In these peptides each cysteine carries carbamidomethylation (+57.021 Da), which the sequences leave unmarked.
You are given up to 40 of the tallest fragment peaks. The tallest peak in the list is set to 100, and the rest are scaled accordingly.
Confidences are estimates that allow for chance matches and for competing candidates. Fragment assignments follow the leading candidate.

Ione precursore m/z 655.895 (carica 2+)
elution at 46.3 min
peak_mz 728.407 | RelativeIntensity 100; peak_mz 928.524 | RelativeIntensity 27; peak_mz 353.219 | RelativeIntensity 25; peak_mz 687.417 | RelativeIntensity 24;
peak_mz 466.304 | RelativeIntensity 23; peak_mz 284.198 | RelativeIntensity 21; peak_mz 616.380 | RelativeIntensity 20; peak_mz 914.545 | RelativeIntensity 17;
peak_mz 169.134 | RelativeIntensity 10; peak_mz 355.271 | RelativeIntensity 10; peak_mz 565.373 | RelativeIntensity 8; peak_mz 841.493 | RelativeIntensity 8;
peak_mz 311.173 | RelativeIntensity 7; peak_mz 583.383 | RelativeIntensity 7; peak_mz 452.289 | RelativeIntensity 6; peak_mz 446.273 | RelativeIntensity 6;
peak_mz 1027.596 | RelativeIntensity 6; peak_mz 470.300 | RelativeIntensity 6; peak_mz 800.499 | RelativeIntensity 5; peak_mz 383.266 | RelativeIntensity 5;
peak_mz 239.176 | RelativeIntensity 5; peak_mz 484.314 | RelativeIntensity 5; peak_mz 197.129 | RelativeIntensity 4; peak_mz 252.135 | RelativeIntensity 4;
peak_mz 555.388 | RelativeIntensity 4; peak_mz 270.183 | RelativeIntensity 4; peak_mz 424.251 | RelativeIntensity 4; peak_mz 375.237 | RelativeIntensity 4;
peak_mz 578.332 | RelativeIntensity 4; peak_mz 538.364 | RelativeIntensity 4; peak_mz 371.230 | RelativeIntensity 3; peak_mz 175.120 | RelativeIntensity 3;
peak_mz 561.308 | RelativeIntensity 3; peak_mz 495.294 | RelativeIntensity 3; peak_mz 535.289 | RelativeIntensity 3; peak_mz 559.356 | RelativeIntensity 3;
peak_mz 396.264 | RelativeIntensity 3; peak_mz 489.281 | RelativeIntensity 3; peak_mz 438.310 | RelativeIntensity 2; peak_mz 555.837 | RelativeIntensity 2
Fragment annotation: {"175.120": "y1+ +R", "489.281": "y5+", "728.407": "y8+ +PAA", "841.493": "y9+ +L", "928.524": "y10+ +S", "1027.596": "y11+ +V", "284.198": "b3+ +LGL", "383.266": "b4+ +V", "470.300": "b5+ +S", "583.383": "b6+ +L", "452.289": "b5-H2O+", "565.373": "b6-H2O+", "355.271": "a4+", "555.388": "a6+", "270.183": "int(GLV)", "353.219": "int(LPAA)"}
Proposed peptide: LGLVSLPAASVAGR - 90%
Taxon: Homo sapiens

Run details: This one is from Homo sapiens. Spectra were acquired by HCD fragmentation.